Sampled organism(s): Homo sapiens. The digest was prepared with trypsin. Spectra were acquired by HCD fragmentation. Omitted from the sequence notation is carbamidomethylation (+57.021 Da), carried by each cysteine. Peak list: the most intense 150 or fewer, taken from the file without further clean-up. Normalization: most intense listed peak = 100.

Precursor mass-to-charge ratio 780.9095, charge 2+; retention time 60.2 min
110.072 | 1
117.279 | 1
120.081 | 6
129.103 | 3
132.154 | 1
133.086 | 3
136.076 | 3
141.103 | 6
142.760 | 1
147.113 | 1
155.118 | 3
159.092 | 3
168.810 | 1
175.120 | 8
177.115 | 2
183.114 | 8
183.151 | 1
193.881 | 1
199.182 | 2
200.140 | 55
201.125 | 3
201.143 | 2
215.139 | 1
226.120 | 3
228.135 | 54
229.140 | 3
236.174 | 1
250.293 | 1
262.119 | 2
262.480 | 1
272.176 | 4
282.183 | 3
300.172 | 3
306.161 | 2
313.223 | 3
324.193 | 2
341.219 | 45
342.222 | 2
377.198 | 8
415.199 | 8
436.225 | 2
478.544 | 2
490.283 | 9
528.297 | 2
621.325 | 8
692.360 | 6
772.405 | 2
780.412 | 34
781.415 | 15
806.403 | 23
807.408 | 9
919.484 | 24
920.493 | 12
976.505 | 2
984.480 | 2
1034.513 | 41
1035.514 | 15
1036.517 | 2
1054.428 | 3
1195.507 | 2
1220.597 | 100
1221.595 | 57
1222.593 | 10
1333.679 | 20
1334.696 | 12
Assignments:
| m/z | ion |
|---|---|
| 175.120 | y1 +R |
| 306.161 | y2 +M |
| 377.198 | y3 +A |
| 490.283 | y4 +L |
| 621.325 | y5 +M |
| 692.360 | y6 +A |
| 806.403 | y7 +N |
| 919.484 | y8 +I |
| 1034.513 | y9 +D |
| 1220.597 | y10 +W |
| 1333.679 | y11 +I |
| 228.135 | b2 +NL |
| 341.219 | b3 +I |
| 324.193 | b3-NH3 |
| 200.140 | a2 |
| 313.223 | a3 |
| 272.176 | int(IW-CO) |
| 300.172 | int(IW) |
| 415.199 | int(IWD) |
| 159.092 | Imm-W |
| 201.143 | a2 isotope |
| 229.140 | b2 isotope |
| 342.222 | b3 isotope |
| 807.408 | y7 isotope |
| 920.493 | y8 isotope |
| 1035.514 | y9 isotope |
| 1036.517 | y9 2nd isotope |
| 1221.595 | y10 isotope |
| 1222.593 | y10 2nd isotope |
Best hit: NLIWDINAMLAMR (99%)
Chemical formula: C69H113N19O18S2
Precursor error: +5.9 ppm
Share of listed intensity explained: 79%
Bond coverage: 11 of 12
Source protein: Mediator of RNA polymerase II transcription subunit 30 (MED30, Q96HR3)
Protein's organism: Homo sapiens
Precursor neutral mass: 1559.804 Da
Order taken from the database: N1-L2